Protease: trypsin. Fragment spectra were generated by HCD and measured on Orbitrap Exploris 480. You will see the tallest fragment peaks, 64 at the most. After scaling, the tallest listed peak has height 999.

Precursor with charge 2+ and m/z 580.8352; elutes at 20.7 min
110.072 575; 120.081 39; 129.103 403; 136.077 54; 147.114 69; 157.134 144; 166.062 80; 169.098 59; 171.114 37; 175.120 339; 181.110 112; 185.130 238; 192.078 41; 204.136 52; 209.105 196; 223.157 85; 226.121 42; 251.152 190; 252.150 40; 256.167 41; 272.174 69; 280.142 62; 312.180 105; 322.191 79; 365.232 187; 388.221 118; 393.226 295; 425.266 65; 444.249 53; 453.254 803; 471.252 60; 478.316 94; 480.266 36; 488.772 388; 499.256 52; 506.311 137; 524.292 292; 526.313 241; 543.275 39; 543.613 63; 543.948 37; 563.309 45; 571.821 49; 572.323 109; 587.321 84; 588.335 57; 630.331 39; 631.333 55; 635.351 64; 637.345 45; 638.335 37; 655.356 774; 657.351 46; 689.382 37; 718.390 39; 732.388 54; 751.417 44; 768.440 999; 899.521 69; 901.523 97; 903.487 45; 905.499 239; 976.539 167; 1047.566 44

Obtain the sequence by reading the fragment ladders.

Converting the precursor at m/z 580.8352 (2+) to neutral mass gives 1159.656 Da.

y series, read from the C-terminus, starting from water plus a proton (19.018):
y1 175.120: +156.102 = R
y2 312.180: +137.060 = H
y3 425.266: +113.086 = L/I
y4 526.313: +101.047 = T
y5 655.356: +129.043 = E
y6 768.440: +113.084 = L/I
y7 905.499: +137.059 = H
y8 976.539: +71.040 = A
y9 1047.566: +71.027 = A
Subtract the last y ion from the whole peptide (MH+): 113.10 = L/I

The b-ion series, read from the N-terminus, with a start of 1.007 (one proton):
b2 185.130: +184.123 = a gap that could be A + L/I
b3 256.167: +71.037 = A
b4 393.226: +137.059 = H
b5 506.311: +113.085 = L/I
b6 635.351: +129.040 = E

The matching peptide is LAAHLETIHR; 1159.646 Da is its calculated mass. Telling L from I takes more than these masses.

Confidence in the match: 0.99
Labelled peaks: {"175.12": "y1", "312.18": "y2", "425.27": "y3", "526.31": "y4", "655.36": "y5", "768.44": "y6", "905.50": "y7", "453.25": "y7^2+", "976.54": "y8", "488.77": "y8^2+", "1047.57": "y9", "524.29": "y9^2+", "185.13": "b2", "256.17": "b3", "393.23": "b4", "506.31": "b5", "635.35": "b6", "637.35": "y5-18", "638.34": "y5-17", "751.42": "y6-17", "444.25": "y7-18^2+", "718.39": "b7-18", "157.13": "a2", "365.23": "a4", "478.32": "a5", "572.32": "prec-17^2+", "181.11": "int(AH-28)", "209.11": "int(AH)", "223.16": "int(HL-28)", "251.15": "int(HL)", "280.14": "int(AAH)", "322.19": "int(AHL)", "110.07": "immonium H"}